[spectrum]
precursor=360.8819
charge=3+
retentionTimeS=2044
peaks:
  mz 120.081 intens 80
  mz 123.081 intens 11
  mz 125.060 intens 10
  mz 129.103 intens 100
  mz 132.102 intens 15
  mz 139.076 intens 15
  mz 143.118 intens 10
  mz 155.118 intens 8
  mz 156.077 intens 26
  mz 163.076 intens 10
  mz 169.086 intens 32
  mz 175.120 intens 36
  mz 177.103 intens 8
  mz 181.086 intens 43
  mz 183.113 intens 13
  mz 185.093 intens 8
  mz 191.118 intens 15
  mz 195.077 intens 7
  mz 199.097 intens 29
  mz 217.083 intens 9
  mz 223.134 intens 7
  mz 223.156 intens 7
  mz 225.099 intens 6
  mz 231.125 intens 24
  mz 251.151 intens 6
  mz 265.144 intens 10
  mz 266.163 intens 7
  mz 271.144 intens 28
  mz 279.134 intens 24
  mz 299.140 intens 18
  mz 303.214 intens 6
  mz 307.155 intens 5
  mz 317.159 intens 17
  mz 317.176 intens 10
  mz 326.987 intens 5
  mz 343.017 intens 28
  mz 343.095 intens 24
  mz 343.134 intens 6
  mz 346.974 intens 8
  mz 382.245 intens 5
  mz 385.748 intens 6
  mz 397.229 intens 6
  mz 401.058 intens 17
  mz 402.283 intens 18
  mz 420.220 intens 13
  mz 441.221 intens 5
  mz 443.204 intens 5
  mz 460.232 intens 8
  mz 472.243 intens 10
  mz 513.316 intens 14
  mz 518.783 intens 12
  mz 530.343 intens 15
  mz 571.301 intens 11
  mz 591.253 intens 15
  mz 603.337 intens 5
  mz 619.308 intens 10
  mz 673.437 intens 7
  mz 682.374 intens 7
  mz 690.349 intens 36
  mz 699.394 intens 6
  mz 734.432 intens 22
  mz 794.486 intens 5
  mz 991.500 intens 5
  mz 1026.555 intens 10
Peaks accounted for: 120.081 immonium F; 734.432 y6; 132.102 y1; 183.113 b2-NH3; 571.301 b5; 682.374 b6-NH3; 699.394 b6; 382.245 y3
Peptide call: KAFSHKHIL [98%]
PTMs: none
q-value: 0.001

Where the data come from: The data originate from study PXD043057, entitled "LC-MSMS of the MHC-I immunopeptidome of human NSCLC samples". The sample material stems from Homo sapiens. The sample: material: lung tumor tissue; clinical group: non-small cell lung carcinoma; extract: MHC class I immunoprecipitation (W6/32), eluted peptides. Sample preparation did not include digestion with a protease. Instrument used: orbitrap.